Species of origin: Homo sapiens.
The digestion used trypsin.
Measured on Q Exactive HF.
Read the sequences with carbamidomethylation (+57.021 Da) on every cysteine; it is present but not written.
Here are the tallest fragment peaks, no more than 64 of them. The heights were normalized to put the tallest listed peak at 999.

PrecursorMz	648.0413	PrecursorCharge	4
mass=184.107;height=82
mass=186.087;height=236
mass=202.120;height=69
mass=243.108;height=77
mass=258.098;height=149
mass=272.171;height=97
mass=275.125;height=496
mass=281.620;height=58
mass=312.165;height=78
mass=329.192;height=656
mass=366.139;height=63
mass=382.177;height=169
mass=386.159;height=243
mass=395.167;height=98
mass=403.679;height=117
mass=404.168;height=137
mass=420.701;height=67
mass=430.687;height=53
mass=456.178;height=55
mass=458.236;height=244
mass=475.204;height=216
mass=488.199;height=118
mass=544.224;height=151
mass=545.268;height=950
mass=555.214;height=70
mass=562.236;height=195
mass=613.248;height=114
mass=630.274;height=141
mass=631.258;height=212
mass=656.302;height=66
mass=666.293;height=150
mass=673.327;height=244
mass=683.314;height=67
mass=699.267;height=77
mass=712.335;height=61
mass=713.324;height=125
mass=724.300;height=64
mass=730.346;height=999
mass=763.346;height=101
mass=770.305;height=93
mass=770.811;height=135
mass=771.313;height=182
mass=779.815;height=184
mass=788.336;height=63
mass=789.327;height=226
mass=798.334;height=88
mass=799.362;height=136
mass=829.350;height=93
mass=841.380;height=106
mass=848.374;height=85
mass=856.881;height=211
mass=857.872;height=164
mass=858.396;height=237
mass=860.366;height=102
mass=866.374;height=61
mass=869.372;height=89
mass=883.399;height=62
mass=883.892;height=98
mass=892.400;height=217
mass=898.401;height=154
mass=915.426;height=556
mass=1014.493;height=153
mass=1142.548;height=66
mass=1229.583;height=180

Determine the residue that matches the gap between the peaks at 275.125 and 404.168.
Delta = 129.043; match: glutamate (E) (residue mass 129.043).

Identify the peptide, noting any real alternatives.
HHEASSR(cit)ADSSGHSQVGQGQSEGPR
Confidence in the match: 0.90

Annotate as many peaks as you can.
730.346 y7; 545.268 y5; 329.192 y3; 915.426 y9; 275.125 b2; 458.236 y4; 673.327 y6; 386.159 b3-H2O; 186.087 internal-GQ; 789.327 b7-NH3; 892.400 y18++; 475.204 b4; 631.258 b6-H2O; 856.881 y17++; 562.236 b5; 779.815 b15-NH3++; 1229.583 y12; 898.401 y9-NH3; 1014.493 y10; 544.224 b5-H2O; 404.168 b3; 799.362 y16++; 713.324 y7-NH3; 488.199 b9-NH3++; 403.679 b7++; 841.380 y8-NH3; 860.366 b8-NH3; 883.892 y18-NH3++; 395.167 b7-NH3++; 272.171 y2; 829.350 b16-NH3++; 848.374 y17-NH3++; 312.165 y3-NH3; 243.108 internal-GQG; 420.701 y8-H2O++; 656.302 y6-NH3; 1142.548 y11; 724.300 b14++; 788.336 b15++; 883.399 y18-H2O++; 866.374 b17++; 712.335 y14++; 281.620 b5++; 430.687 b8-NH3++

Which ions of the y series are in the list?
y2, y3, y4, y5, y6, y7, y9, y10, y11, y12, y14, y16, y17 and y18.